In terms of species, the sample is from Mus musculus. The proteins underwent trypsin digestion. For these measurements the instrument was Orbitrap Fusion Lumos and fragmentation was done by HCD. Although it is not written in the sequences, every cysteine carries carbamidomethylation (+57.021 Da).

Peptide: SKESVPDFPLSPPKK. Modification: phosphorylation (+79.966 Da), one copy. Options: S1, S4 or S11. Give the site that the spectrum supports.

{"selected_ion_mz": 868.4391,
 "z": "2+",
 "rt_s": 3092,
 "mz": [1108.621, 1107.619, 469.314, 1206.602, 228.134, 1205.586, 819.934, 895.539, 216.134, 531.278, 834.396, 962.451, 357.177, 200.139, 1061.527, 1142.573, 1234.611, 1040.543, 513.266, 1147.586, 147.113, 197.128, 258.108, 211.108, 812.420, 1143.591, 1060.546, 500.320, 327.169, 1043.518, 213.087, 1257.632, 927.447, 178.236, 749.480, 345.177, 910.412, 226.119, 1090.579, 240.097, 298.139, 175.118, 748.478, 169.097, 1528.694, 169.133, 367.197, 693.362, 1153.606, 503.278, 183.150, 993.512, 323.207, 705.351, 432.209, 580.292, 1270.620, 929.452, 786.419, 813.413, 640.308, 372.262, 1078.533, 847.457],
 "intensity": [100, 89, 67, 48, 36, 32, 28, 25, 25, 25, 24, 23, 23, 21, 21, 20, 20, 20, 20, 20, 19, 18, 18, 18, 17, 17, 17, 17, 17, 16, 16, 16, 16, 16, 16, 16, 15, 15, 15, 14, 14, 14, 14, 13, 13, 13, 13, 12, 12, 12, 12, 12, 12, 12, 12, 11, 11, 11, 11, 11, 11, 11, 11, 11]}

The peptide is SKESVPDFPLS[+79.9663]PPKK; the site is S11. Looking at b4 at 432.209, b5 at 531.278 and y8 at 993.512, the match is with S11, not with S4. The modification must be on S11, not on S1, to fit b2 at 216.134, b3 at 345.177 and b5 at 531.278.

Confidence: 99%
Annotation: y1 (147.113), b2 (216.134), internal PPK (323.207), b3-H2O (327.169), b3 (345.177), y3 (372.262), b4 (432.209), y4 (469.314), b5-H2O (513.266), b5 (531.278), y7-H3PO4 (748.478), y8-H3PO4 (895.539), y8 (993.512), y10-H3PO4 (1107.619), y10-H3PO4 13C (1108.621)